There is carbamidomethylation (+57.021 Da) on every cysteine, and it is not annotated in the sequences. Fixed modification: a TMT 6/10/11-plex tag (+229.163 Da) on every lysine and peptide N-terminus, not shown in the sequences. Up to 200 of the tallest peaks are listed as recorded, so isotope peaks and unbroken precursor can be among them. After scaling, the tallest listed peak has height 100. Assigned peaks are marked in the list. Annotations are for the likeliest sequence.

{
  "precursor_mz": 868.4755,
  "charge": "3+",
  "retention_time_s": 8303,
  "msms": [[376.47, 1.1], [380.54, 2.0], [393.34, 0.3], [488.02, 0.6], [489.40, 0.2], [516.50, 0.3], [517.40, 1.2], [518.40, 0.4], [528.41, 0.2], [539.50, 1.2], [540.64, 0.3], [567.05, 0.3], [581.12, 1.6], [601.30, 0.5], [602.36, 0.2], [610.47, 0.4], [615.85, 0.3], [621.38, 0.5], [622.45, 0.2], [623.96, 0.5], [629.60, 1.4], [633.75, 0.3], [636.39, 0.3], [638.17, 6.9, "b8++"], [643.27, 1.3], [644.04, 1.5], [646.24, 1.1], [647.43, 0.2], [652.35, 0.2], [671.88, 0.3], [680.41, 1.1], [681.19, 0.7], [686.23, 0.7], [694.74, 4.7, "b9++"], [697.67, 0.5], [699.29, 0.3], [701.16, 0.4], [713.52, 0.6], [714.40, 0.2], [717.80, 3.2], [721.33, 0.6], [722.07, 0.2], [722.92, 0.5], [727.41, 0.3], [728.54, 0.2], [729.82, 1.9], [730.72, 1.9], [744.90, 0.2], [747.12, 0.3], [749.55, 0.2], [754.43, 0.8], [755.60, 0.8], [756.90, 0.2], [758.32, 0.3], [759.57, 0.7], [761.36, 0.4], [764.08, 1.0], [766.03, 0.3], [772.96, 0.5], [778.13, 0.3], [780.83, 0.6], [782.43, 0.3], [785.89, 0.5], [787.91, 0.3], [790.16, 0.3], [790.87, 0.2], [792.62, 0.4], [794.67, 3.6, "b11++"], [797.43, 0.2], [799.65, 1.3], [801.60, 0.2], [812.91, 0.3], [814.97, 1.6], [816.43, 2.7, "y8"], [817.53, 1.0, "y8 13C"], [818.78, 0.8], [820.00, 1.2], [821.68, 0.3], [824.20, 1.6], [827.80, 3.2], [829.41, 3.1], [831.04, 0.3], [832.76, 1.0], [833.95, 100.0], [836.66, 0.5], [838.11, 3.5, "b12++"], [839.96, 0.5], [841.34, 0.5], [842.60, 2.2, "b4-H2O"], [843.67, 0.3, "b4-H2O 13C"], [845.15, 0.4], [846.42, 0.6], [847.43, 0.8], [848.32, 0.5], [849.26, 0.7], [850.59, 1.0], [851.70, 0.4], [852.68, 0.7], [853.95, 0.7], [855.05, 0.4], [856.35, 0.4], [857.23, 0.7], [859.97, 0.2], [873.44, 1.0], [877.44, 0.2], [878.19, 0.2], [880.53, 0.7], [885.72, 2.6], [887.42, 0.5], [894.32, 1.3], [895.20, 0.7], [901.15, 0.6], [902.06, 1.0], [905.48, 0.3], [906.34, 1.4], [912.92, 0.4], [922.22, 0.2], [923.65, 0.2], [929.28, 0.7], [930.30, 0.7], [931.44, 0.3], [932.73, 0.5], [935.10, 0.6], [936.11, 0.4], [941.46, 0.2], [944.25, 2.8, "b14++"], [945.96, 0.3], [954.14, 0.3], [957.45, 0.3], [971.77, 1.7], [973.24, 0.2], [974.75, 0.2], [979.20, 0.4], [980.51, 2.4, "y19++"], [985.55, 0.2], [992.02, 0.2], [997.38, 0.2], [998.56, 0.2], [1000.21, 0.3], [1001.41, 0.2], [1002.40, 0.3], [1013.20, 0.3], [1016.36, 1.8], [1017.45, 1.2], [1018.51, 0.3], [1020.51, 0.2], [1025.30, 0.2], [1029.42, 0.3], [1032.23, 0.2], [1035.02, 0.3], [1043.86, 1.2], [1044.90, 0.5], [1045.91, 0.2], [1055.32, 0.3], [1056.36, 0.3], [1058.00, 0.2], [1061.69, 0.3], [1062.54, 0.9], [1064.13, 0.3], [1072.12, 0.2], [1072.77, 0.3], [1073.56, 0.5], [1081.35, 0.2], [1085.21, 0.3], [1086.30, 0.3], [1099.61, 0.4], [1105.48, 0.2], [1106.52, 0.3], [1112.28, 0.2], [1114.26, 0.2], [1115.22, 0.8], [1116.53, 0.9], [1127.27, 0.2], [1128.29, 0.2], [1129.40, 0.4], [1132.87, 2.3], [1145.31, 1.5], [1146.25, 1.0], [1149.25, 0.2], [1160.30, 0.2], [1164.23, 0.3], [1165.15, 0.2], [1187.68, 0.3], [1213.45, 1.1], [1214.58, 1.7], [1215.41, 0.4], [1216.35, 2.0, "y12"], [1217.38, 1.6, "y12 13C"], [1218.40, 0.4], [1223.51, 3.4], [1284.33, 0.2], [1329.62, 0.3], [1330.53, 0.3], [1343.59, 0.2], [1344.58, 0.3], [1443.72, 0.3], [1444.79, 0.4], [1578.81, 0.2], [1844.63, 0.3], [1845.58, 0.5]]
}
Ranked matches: {"GKDTNGENIAESLVAEGLATR": "very strong"}
Mass error: +3.0 ppm
Explained intensity: 14%
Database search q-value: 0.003
Source protein: Staphylococcal nuclease domain-containing protein 1 (SND1, Q7KZF4)
Location: 115-135
Organism: Homo sapiens
Neutral mass: 2602.405 Da
Termini: one end was not made by the enzyme
Stretches of unproven order: G1-K2, D3-N8, A10-E11, A15-R21

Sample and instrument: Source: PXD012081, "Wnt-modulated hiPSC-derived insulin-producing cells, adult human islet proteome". Derived from Homo sapiens. Recorded for this sample: run type: fraction series; material: hiPSC-derived pancreatic endocrine cells and adult pancreatic islets (mixed in TMT pool); extract: basic pH reversed-phase peptide fraction. The digestion used trypsin. Instrument used: Orbitrap Fusion. Fragmentation used: CID. Low-resolution MS/MS; allow 0.5 m/z on fragment masses.